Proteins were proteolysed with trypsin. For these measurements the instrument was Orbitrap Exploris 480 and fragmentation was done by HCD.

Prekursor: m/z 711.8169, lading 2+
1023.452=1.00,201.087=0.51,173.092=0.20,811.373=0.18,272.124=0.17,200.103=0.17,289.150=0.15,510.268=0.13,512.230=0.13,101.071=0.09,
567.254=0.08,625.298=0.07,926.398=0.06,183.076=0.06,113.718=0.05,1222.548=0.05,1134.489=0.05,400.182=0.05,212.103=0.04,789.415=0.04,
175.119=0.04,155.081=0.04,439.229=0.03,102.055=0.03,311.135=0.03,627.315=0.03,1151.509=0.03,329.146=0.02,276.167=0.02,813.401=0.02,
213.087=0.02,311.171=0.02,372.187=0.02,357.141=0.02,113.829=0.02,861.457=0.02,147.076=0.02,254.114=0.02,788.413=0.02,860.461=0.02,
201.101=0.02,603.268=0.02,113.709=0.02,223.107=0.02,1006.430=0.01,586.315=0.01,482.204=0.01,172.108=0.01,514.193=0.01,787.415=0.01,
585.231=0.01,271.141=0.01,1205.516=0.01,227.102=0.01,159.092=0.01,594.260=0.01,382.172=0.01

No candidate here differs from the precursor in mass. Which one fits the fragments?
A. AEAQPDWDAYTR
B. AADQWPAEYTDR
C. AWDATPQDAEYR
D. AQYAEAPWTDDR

Option A. b and y ions matched: 14 for A, 1 for B, 1 for C and 2 for D.

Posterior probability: 0.99
Fragment ions: 101.071: imm(Q) | 102.055: imm(E) | 159.092: imm(W) | 172.108: int AQ-CO | 173.092: a2 | 175.119: y1 | 183.076: b2-H2O | 200.103: int AQ | 201.087: b2 | 213.087: int PD | 254.114: b3-H2O | 272.124: b3 | 276.167: y2 | 311.135: int EAQ-H2O | 329.146: int EAQ | 372.187: a4 | 382.172: b4-H2O | 400.182: b4 | 439.229: y3 | 510.268: y4 | 512.230: y8(2+) | 514.193: int PDWD | 567.254: y9-H2O(2+) | 585.231: int PDWDA | 603.268: y10-NH3(2+) | 625.298: y5 | 811.373: y6 | 926.398: y7 | 1006.430: y8-NH3 | 1023.452: y8 | 1134.489: y9-NH3 | 1151.509: y9 | 1205.516: y10-NH3 | 1222.548: y10